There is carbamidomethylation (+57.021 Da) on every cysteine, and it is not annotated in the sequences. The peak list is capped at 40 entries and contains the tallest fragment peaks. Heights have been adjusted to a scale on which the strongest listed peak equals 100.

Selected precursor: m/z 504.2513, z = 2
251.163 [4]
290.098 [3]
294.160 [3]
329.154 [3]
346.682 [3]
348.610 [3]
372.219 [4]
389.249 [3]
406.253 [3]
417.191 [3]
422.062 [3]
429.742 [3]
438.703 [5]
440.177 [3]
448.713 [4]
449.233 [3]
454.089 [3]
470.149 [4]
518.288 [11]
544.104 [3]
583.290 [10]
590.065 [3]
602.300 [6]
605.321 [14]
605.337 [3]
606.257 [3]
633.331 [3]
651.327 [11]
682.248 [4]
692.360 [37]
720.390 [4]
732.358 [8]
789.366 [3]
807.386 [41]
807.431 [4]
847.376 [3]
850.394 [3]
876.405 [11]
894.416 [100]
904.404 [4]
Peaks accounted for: y3 389.249 | y4 518.288 | y5 605.321 | y6 692.360 | y6^2 346.682 | y7 807.386 | y8 894.416 | y3-17 372.219 | y5-18^2 294.160 | y7-18 789.366 | y8-18 876.405 | y8-18^2 438.703 | internal SDS 290.098
ID: ISDSSELTR
Probability correct: 0.99
Other candidates: none
PTMs: none
Molecular formula: C40H70N12O18
Error: -5.0 ppm
Share of listed intensity explained: 69%
From protein: DegP/HtrA-family serine protease (CCNA_02846, A0A0H3CA51)
Residues: 364-372
Protein's organism: Caulobacter vibrioides
Observed mass: 1006.488 Da
Stretches of unproven order: L7-R9

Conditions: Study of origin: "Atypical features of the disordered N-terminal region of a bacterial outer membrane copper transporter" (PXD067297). The sample is from Caulobacter vibrioides NA1000. Experimental condition: strain: NA1000; medium: PYE. Proteins were digested with trypsin. Instrument = timsTOF Pro.